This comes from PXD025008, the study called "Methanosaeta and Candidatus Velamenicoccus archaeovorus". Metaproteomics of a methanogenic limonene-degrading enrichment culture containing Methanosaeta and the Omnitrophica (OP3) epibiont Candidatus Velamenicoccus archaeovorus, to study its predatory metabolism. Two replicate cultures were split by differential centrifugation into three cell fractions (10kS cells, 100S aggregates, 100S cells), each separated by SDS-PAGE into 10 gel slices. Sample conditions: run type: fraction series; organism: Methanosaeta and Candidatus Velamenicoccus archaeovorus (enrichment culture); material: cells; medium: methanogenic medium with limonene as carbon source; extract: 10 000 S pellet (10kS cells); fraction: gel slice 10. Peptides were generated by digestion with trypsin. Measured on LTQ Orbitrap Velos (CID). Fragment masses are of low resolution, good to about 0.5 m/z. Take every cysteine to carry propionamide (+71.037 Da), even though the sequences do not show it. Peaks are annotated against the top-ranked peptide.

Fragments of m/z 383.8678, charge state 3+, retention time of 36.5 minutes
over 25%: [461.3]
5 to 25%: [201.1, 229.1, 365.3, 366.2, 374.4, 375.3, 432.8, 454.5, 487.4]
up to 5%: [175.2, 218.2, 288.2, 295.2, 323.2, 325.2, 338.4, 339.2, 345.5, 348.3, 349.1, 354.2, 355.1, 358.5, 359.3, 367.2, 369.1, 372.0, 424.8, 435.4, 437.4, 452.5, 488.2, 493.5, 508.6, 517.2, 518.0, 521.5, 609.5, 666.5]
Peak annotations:
359.3  y6^2
432.8  y7^2
461.3  y8^2
518.0  y9^2
229.1  b2
201.1  a2
Top hit: DLGFDKVAER (confidence 99%)
PTMs: none | Share of listed intensity explained: 56% | Bonds covered: 4 of 9 | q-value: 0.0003 | Observed mass: 1148.582 Da